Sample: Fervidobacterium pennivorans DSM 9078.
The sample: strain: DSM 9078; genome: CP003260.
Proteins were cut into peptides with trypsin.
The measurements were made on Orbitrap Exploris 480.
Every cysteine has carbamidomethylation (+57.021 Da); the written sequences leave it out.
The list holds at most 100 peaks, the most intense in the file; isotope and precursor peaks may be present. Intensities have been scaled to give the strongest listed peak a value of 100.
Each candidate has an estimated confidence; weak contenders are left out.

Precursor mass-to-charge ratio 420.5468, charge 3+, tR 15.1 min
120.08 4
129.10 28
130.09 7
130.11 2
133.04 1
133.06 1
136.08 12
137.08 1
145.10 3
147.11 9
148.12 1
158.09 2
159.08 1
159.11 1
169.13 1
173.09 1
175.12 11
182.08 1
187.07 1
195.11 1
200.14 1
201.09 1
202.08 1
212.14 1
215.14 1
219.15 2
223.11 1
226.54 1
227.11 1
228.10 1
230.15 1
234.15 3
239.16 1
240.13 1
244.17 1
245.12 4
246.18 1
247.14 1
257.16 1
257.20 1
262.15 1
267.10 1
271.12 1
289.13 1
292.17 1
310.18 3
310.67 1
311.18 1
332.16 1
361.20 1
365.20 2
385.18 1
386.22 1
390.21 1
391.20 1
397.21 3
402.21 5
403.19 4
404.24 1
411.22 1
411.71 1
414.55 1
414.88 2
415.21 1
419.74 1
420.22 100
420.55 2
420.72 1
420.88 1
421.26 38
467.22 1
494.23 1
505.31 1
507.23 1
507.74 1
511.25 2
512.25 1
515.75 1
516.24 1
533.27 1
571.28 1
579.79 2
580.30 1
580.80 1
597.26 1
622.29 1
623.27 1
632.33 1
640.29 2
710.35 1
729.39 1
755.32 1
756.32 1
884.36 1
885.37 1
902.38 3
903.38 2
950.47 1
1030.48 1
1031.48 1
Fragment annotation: immonium F (120.08), y1-H2O (129.10), y1-NH3 (130.09), y1-H2O M+1 (130.11), immonium Y (136.08), immonium Y M+1 (137.08), y1 (147.11), y1 M+1 (148.12), b2-H2O (212.14), b2 (230.15), y2-H2O (292.17), y2 (310.18), b5++ (310.67), y2 M+1 (311.18), internal KFD (391.20), y3 (397.21), parent-H2O+++ (414.55), parent-NH3+++ (414.88), parent+++ (420.55), parent+++ M+1 (420.88), b8-NH3++ (467.22), y4-NH3 (494.23), b4 (505.31), y8-NH3++ (507.23), y8-NH3++ M+1 (507.74), y4 (511.25), y4 M+1 (512.25), y8++ (515.75), y8++ M+1 (516.24), y9-NH3++ (571.28), y9++ (579.79), y5-H2O (622.29), y5-NH3 (623.27), y5 (640.29), y6 (755.32), y6 M+1 (756.32), y7 (902.38), y7 M+1 (903.38), b8 (950.47), y8 (1030.48)
First choice: TKKFDENSYK (confident)
Modified residues: none | Molecular formula: C56H86N14O19 | Precursor error: -0.6 ppm | Matched intensity: 33% | Bond coverage: 9 of 9 | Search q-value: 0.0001 | From protein: pullulanase (Ferpe_1793, H9UEA3) | Residues: 713-722 | Precursor neutral mass: 1258.619 Da